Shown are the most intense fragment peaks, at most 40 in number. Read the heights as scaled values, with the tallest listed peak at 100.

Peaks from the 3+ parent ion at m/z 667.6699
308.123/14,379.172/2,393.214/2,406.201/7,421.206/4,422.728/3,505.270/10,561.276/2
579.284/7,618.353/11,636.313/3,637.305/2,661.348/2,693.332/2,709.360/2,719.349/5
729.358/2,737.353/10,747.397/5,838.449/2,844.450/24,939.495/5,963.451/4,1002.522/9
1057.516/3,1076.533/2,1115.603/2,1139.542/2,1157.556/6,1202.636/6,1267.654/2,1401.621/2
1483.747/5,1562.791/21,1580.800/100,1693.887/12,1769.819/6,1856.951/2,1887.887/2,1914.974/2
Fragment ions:
406.201	y4
505.270	y5
618.353	y6
747.397	y7
844.450	y8
422.728	y8^2+
1002.522	y10
1115.603	y11
1202.636	y12
1483.747	y15
1580.800	y16
1693.887	y17
1856.951	y18
308.123	b3
421.206	b4
1157.556	b12
579.284	b12^2+
661.348	y13-18^2+
1562.791	y16-18
838.449	y17-18^2+
1139.542	b12-18
393.214	a4
379.172	PSGH internal
Possible identities:
- SGYIPSGHSLGTPELVSSGR [0.90]
PTMs: none
Formula: C86H137N25O30
Calculated mass: 1999.9963 Da
Precursor mass error: -4.2 ppm
Explained intensity: 82%
Precursor neutral mass: 1999.988 Da
Order not shown by the fragments: S1-G2, S6-H8, G11-T12, S17-R20

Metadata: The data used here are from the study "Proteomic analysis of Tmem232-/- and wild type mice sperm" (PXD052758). The sample originates from Mus musculus. Sample conditions: material: sperm from caudal epididymis; time: 8 weeks old; multiplexed genotypes: Tmem232 knockout and wild type. Protease: trypsin. Instrument for these spectra: timsTOF Pro. Processing: isotope clusters collapsed and converted to charge 1; other peaks left as measured.